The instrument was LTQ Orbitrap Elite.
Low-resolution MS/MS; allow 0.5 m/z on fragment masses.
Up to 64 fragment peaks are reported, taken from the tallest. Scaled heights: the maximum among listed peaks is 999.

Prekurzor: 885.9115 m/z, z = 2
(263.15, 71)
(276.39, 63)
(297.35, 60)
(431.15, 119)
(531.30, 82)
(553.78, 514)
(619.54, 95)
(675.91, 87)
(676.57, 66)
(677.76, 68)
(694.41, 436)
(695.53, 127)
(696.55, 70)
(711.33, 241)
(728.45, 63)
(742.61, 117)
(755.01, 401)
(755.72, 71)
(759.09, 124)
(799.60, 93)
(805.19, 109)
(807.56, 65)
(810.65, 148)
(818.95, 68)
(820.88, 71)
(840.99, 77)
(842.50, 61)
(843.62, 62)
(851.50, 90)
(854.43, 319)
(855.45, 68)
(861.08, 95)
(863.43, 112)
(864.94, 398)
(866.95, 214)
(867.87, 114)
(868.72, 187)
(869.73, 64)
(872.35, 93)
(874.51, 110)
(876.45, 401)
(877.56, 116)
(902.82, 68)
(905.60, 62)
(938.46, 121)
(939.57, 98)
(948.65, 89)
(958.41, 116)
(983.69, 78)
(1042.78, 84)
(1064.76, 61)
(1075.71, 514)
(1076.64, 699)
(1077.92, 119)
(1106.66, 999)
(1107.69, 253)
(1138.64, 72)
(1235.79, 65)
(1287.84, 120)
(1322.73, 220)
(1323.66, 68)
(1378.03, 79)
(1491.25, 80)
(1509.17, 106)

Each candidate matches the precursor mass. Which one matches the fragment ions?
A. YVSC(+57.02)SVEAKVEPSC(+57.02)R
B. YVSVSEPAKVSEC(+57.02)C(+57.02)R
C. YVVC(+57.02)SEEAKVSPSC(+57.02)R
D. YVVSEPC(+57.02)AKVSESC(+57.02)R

B
Count of matched b and y ions: 6 for A, 10 for B, 5 for C and 5 for D.

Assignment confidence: 0.99
Fragment assignments: 263.15 is b2, 553.78 is y9++, 711.33 is y5, 755.01 is y13++, 876.45 is parent-H2O++, 938.46 is y7, 1106.66 is y9, 1107.69 is y9 13C, 1235.79 is y10, 1322.73 is y11, 1323.66 is y11 13C